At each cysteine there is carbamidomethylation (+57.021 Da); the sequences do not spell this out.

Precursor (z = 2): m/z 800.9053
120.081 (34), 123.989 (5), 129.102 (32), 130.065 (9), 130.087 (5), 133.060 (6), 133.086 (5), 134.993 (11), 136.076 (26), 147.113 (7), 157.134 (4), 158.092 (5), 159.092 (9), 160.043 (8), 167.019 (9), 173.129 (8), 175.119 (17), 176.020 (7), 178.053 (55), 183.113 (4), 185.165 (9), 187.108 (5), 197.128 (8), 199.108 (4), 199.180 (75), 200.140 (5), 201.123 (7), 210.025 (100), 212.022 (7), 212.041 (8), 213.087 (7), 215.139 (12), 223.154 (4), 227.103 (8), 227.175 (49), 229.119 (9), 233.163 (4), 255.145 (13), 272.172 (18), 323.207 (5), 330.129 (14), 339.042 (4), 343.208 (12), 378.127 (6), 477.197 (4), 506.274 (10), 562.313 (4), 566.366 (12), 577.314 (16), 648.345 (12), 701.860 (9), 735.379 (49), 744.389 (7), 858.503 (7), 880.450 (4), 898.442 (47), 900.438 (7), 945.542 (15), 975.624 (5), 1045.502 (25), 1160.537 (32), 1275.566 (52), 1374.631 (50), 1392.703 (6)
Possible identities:
- LIVDDFYSAAYAPR: 99%
Chemical formula: C75H109N17O22
Calculated mass: 1599.7933 Da
Share of listed intensity explained: 55%
Bonds covered: 12 of 13
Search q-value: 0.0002
Protein: (thale cress) hypothetical protein (At3g05850, A0A384KT86)
Protein positions: 507-520
Species: Arabidopsis thaliana
Measured neutral mass: 1599.796 Da
Stretches of unproven order: none
Fragment assignments: imm F 120.08 | imm Y 136.08 | y1-NH3 158.09 | y1 175.12 | a2 199.18 | b2 227.18 | y2-NH3 255.15 | y2 272.17 | internal-VDD 330.13 | y3 343.21 | internal-DDF 378.13 | internal-VDDF 477.20 | y4 506.27 | y5 577.31 | y6 648.35 | y7 735.38 | y8 898.44 | y9 1045.50 | y10 1160.54 | y11 1275.57 | y12 1374.63

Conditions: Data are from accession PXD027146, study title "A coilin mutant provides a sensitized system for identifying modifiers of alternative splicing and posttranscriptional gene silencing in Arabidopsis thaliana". The sample derives from Arabidopsis thaliana. Sample conditions: strain: Col-0; material: seedlings; time: 2 weeks old. Protein digestion was performed with trypsin. Fragmentation by HCD; spectra measured on Q Exactive.